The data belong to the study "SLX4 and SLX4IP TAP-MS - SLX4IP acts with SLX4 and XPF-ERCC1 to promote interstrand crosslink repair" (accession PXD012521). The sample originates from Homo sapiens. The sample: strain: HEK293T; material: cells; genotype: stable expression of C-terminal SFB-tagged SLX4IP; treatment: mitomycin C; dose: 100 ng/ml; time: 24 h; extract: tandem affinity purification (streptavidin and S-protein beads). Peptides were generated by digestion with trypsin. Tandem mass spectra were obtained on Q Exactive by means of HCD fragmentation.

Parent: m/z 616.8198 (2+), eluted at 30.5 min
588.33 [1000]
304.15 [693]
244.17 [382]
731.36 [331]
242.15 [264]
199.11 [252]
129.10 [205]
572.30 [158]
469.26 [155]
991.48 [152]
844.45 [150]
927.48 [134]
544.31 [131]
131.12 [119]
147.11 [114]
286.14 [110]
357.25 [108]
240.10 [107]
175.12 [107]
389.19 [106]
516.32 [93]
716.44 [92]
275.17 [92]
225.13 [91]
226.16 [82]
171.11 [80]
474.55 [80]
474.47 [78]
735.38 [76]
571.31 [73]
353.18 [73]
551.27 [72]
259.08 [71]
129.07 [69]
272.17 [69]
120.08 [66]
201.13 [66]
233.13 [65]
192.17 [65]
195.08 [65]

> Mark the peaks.
129.10 (y1-H2O), 147.11 (y1), 225.13 (b2-NH3), 226.16 (y2-H2O), 242.15 (b2), 244.17 (y2), 286.14 (internal IN(+0.98)G), 357.25 (y3), 389.19 (b3), 551.27 (y10-H2O²⁺), 731.36 (y7), 844.45 (y8), 927.48 (y9-CH4SO), 991.48 (y9)

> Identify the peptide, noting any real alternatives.
IQM(+15.99)IN(+0.98)GSDLPK
Match probability: 0.90